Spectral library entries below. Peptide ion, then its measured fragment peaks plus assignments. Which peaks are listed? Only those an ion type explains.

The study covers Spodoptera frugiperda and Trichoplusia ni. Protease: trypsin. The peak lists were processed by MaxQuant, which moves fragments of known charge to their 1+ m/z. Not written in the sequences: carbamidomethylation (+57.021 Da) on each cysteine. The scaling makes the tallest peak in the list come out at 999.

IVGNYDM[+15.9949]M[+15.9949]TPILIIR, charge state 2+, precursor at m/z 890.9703
136.076 287 Y immonium
172.072 156 internal-GN
175.119 441 y1
185.165 639 a2
213.160 316 b2
263.070 48 internal-DM[+15.9949]
271.140 132 internal-VGN
288.203 471 y2
335.135 93 internal-GNY
384.222 72 b4
401.288 358 y3
450.162 50 internal-GNYD
514.371 325 y4
724.508 999 y6
807.547 50 y7-H2O
825.556 381 y7
908.594 251 y8-CH4SO
972.592 179 y8
1055.630 236 y9-CH4SO
1119.628 100 y9
1170.656 348 y10-CH4SO
1234.656 125 y10
1333.724 119 y11-CH4SO
1504.784 152 y13-CH4SO
Estimated probability: 0.99

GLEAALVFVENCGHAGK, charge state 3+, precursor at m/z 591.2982
110.071 84 H immonium
120.081 341 F immonium
129.102 76 y1-H2O
130.086 41 y1-NH3
143.118 999 a2
147.113 66 y1
157.133 87 internal-AL-CO
171.113 334 b2
185.128 120 internal-AL
185.164 93 internal-LV-CO
187.108 44 y2-NH3
201.087 76 internal-EA
204.134 65 y2
213.159 55 internal-LV
219.149 176 internal-VF-CO
247.144 110 internal-VF
254.113 48 internal-EAA-H2O
256.165 153 internal-AAL
272.124 182 internal-EAA
275.171 69 y3
284.195 59 internal-ALV
300.154 82 b3
385.207 59 internal-LEAA
412.229 69 y4
469.252 64 y5
629.280 59 y6
743.325 115 y7
854.350 112 y8-H2O
872.365 249 y8
971.433 217 y9
1118.502 361 y10
1217.571 110 y11
Estimated probability: 0.99